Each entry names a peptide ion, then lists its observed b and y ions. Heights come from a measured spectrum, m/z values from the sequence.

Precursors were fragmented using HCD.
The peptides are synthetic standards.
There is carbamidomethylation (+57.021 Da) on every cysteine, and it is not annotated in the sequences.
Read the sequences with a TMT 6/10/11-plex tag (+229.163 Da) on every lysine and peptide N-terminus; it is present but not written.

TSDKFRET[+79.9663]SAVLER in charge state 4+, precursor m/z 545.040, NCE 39
	175.119(999) "y1"
	209.126(40) "y3²⁺"
	304.162(140) "y2"
	331.218(100) "b1"
	398.573(330) "b6³⁺"
	417.246(290) "y3"
	418.250(100) "b2"
	441.587(140) "b7³⁺"
	445.771(420) "b4²⁺"
	519.305(260) "b5²⁺"
	533.277(320) "b3"
	548.961(110) "y11³⁺"
	587.351(220) "y5"
	625.332(50) "b12³⁺"
	674.383(529) "y6"

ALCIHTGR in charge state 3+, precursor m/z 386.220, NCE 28
	175.119(320) "y1"
	232.140(170) "y2"
	235.627(490) "y4²⁺"
	292.169(80) "y5²⁺"
	301.207(210) "b1"
	333.188(829) "y3"
	412.736(150) "b5²⁺"
	414.291(440) "b2"
	428.727(80) "y7²⁺"
	463.260(60) "b6²⁺"
	470.247(999) "y4"
	491.771(70) "b7²⁺"
	574.322(859) "b3"
	583.331(160) "y5"
	687.406(420) "b4"
	743.362(60) "y6"

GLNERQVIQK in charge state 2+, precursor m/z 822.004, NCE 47
	287.192(999) "b1"
	376.276(691) "y1"
	400.235(73) "b5²⁺"
	400.276(705) "b2"
	464.264(73) "b6²⁺"
	500.827(73) "y6²⁺"
	504.334(529) "y2"
	513.798(44) "b7²⁺"
	514.319(838) "b3"
	617.418(411) "y3"
	643.361(838) "b4"
	716.487(132) "y4"
	799.462(661) "b5"
	844.545(147) "y5"
	927.521(103) "b6"
	1000.646(73) "y6"
	1026.589(88) "b7"
	1139.673(88) "b8"
	1267.732(59) "b9"